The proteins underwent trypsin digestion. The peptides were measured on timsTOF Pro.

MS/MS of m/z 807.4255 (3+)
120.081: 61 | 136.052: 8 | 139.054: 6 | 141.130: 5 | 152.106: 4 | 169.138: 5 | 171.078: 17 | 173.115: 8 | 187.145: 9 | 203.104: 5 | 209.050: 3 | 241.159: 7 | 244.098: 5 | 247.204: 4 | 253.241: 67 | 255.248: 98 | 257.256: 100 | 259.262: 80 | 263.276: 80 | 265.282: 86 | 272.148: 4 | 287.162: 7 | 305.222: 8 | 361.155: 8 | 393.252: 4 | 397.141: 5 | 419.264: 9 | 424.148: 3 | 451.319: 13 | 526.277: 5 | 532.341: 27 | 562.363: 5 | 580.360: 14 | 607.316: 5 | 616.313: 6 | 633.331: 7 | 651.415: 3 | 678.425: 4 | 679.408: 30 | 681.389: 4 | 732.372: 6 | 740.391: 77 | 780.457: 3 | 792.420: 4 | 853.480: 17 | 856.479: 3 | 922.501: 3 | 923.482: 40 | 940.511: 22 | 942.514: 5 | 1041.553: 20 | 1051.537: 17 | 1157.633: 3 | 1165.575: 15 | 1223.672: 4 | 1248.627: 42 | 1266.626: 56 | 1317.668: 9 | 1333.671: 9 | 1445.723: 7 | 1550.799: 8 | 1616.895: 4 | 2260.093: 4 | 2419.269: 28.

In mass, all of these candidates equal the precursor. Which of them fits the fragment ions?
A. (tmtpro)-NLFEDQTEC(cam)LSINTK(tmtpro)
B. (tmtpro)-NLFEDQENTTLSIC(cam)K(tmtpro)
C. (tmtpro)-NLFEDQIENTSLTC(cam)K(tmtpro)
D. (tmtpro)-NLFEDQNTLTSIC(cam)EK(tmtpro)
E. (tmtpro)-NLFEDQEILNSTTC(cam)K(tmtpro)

Option: D; peptide: (tmtpro)-NLFEDQNTLTSIC(cam)EK(tmtpro). Tally of matched b and y ions: 6 for A, 6 for B, 6 for C, 12 for D and 6 for E.

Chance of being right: 99%
Identified fragments:
y(1): 451.319
y(2): 580.360
y(3): 740.391
y(4): 853.480
y(5): 940.511
y(6): 1041.553
b(2): 532.341
b(3): 679.408
b(5): 923.482
b(6): 1051.537
b(7): 1165.575
b(8): 1266.626
y(5)-H2O: 922.501
b(8)-H2O: 1248.627
a(3): 651.415
int SIC(cam): 361.155
F immonium: 120.081